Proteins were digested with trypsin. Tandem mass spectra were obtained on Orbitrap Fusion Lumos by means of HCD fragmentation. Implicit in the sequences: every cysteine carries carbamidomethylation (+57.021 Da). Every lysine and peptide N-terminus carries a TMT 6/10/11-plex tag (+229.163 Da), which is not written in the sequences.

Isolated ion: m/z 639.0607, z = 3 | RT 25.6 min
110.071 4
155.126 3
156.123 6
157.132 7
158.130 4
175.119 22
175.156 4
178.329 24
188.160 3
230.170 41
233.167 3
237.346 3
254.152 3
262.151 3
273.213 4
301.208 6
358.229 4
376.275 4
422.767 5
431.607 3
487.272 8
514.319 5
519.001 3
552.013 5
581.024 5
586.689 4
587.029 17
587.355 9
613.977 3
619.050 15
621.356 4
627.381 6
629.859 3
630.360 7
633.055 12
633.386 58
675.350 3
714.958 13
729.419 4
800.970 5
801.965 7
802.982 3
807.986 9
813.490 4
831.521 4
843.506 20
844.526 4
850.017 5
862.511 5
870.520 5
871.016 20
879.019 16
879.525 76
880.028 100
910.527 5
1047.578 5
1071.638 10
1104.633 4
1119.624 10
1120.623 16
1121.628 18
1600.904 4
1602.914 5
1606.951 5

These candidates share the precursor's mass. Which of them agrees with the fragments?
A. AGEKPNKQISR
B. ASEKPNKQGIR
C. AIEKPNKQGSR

Option A.

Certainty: 0.99
Marked peaks: y1 at 175.119, intact tag at 230.170, y2 at 262.151, a1 at 273.213, b1 at 301.208, b2 at 358.229, b4++ at 422.767, b3 at 487.272, precursor-H2O+++ at 633.055, precursor-NH3+++ at 633.386, y8++ at 714.958, y10++ at 807.986, b4 at 844.526, b10-NH3++ at 862.511, y7 at 1071.638